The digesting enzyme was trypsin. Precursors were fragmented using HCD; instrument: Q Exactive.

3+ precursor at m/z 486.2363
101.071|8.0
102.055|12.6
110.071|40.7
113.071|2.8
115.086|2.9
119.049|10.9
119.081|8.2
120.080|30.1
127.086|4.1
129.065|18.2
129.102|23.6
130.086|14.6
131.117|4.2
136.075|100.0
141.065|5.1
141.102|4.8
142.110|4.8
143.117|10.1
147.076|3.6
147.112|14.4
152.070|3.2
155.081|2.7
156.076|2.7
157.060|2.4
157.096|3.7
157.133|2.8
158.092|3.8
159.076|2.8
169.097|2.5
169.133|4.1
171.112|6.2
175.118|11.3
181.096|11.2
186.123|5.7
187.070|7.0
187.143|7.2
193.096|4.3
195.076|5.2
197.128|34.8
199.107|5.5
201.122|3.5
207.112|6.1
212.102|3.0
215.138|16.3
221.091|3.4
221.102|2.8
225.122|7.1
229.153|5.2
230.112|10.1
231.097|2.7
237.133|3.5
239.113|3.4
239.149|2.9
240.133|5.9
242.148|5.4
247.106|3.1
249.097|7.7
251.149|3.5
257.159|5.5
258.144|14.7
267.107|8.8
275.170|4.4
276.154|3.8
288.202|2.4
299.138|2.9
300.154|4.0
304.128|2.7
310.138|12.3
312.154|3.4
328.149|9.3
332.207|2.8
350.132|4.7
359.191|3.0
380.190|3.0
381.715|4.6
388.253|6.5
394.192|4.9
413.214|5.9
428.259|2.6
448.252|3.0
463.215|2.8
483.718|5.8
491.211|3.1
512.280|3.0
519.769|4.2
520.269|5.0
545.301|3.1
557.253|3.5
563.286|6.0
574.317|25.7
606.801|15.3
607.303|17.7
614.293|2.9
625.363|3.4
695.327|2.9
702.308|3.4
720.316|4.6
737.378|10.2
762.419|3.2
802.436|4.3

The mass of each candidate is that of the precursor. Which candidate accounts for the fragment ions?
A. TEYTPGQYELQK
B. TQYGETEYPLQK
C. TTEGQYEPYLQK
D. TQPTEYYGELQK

The answer is D, TQPTEYYGELQK.

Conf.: 0.99
Fragment ions: 101.071 imm(Q), 102.055 imm(E), 129.102 y1-H2O, 130.086 y1-NH3, 136.075 imm(Y), 147.112 y1, 212.102 b2-H2O, 230.112 b2, 257.159 y2-H2O, 258.144 y2-NH3, 275.170 y2, 300.154 int(GEL), 310.138 b3-NH3, 328.149 int(PTE), 350.132 int(YGE), 388.253 y3, 463.215 int(YGEL), 491.211 int(PTEY), 557.253 b5, 574.317 y5, 614.293 y10^2+, 702.308 b6-H2O, 720.316 b6, 737.378 y6